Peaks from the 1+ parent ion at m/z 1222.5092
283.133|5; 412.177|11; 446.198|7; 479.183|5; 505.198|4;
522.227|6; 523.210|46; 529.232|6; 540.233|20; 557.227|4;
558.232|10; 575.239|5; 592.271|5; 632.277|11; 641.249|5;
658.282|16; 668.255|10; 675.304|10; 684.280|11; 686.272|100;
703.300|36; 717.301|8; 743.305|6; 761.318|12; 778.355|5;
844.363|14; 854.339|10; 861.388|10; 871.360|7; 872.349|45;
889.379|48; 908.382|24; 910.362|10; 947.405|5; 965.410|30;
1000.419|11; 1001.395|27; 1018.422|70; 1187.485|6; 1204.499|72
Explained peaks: y6 908.382; y7 965.410; b4 412.177; b5 540.233; b6 703.300; b7 889.379; b8 1018.422; y7-H2O 947.405; b5-H2O 522.227; b5-NH3 523.210; b6-NH3 686.272; b7-H2O 871.360; b7-NH3 872.349; b8-H2O 1000.419; b8-NH3 1001.395; a6 675.304; a7 861.388; p-H2O 1204.499; internal-GPQ 283.133; internal-GPQY 446.198; internal-YWE 479.183
First choice: QEGPQYWEW 99%
Elemental formula: C58H71N13O17; Calculated monoisotopic mass: 1221.5091 Da; Precursor error: -5.9 ppm; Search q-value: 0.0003; Precursor neutral mass: 1221.502 Da; Order taken from the database: Q1-E2

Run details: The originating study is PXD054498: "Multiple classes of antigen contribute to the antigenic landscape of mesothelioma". Species: Homo sapiens. Sample conditions: material: pleural effusion cells; clinical group: epithelioid malignant pleural mesothelioma; extract: HLA class I peptides (W6/32 immunoprecipitation). No protease step here; the peptides were measured undigested. Measurements were performed with Bruker Daltonics timsTOF series as the instrument.